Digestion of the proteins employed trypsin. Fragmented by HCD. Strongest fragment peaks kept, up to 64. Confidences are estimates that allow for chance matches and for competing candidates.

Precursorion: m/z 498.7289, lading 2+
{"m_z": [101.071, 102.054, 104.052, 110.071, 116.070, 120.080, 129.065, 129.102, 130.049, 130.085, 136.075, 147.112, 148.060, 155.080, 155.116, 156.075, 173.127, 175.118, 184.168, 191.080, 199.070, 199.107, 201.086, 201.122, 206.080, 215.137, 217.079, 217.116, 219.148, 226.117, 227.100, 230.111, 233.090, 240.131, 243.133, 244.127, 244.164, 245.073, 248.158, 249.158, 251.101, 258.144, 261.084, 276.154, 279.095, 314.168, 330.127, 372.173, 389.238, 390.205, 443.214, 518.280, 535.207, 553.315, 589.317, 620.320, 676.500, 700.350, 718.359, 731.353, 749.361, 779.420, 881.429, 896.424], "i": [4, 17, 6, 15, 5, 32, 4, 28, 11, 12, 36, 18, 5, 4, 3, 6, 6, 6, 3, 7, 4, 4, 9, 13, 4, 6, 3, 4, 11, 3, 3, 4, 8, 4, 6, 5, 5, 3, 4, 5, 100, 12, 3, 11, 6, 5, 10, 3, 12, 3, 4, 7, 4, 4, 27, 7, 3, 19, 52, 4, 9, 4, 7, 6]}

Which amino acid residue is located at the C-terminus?
Lysine, K.

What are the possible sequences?
#1 DYEAELEK, confident

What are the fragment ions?
251.101 = a2+, 718.359 = y6+, 136.075 = immonium Y, 129.102 = y1-H2O+, 589.317 = y5+, 700.350 = y6-H2O+, 147.112 = y1+, 102.054 = immonium E, 258.144 = y2-H2O+, 130.085 = y1-NH3+, 389.238 = y3+, 276.154 = y2+, 330.127 = internal EAE, 201.086 = internal EA, 881.429 = y7+, 518.280 = y4+, 215.137 = internal EL-CO, 279.095 = b2+, 243.133 = internal EL, 314.168 = internal AEL, 443.214 = internal EAEL, 372.173 = internal ELE, 261.084 = b2-H2O+